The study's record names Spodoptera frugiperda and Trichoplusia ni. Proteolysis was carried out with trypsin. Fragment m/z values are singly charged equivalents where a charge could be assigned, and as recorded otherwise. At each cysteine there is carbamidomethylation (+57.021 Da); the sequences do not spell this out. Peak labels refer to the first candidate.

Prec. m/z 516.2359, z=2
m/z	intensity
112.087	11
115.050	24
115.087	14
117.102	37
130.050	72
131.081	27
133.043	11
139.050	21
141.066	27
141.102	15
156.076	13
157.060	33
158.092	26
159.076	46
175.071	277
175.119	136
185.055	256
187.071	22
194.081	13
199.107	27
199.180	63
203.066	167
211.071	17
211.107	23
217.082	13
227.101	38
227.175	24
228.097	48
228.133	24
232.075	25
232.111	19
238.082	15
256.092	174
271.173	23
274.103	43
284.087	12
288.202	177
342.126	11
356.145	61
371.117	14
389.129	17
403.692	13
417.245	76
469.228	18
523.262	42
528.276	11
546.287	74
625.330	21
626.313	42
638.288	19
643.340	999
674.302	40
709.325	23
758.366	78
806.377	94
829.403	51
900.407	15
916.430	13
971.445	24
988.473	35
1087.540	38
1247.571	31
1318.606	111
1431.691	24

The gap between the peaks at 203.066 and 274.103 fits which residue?
A gap of 71.037 fits alanine (A), residue mass 71.037.

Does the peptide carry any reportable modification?
Nope.

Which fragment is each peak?
y1 175.119, y2 288.202, y3 417.245, y4 546.287, y5 643.340, y6 758.366, y7 829.403, y8 916.430, b2 203.066, b3 274.103, b4 389.129, y1-NH3 158.092, y2-NH3 271.173, y4-H2O 528.276, y5-H2O 625.330, y5-NH3 626.313, b2-H2O 185.055, b3-H2O 256.092, b4-H2O 371.117, a2 175.071, SA-CO internal 131.081, SA-H2O internal 141.066, SA internal 159.076, AD internal 187.071, PE-CO internal 199.107, PE internal 227.101, DPE internal 342.126, PEE internal 356.145, PEEI internal 469.228, R-NH3 immonium 112.087

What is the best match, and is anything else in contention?
DSADPEEIR
Reliability: 99%

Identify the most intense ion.
The signal at m/z 643.340 corresponds to y5, namely the last 5 residues (PEEIR), charge 1+.

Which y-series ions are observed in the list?
y1, y2, y3, y4, y5, y6, y7 and y8.